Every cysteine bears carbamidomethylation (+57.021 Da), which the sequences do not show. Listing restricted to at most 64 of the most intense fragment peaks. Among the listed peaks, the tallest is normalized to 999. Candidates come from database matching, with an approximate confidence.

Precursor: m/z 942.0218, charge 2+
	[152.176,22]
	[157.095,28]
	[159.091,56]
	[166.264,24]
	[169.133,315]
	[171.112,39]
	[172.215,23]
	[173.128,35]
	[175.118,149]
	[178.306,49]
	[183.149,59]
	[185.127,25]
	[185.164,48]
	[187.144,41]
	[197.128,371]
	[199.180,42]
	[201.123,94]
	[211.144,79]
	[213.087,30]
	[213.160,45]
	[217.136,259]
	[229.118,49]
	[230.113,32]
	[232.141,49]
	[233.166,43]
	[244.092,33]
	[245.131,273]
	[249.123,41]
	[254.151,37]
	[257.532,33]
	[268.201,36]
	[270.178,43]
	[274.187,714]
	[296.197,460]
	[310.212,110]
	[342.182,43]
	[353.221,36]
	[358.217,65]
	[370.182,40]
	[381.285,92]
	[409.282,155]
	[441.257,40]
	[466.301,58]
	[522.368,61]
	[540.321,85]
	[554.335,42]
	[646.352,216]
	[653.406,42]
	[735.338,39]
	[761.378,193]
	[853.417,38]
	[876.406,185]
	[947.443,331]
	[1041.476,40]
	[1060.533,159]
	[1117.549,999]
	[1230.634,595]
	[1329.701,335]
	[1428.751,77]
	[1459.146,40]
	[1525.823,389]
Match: LMLPVVIGLADDSVAN[Deamidated]VR [very strong]
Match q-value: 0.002; Precursor neutral mass: 1882.029 Da; Residues whose order the peaks leave open: L1-M2, P4-V5, S13-N16
Ion assignments: 169.133 = internal-PV-28 | 171.112 = internal-IG | 175.118 = y1 | 183.149 = internal-LP-28 | 185.127 = internal-LA | 185.164 = internal-VI-28 | 197.128 = internal-PV | 211.144 = internal-LP | 213.160 = internal-VI | 217.136 = a2 | 245.131 = b2 | 274.187 = y2 | 296.197 = internal-PVV | 310.212 = internal-LPV | 342.182 = internal-MLP | 358.217 = b3 | 409.282 = internal-LPVV | 441.257 = internal-MLPV | 466.301 = internal-PVVIG | 554.335 = b5 | 646.352 = y6 | 653.406 = b6 | 761.378 = y7 | 876.406 = y8 | 947.443 = y9 | 1060.533 = y10 | 1117.549 = y11 | 1230.634 = y12 | 1329.701 = y13 | 1525.823 = y15

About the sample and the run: The proteins underwent trypsin digestion. The measurements were made on Orbitrap Fusion Lumos.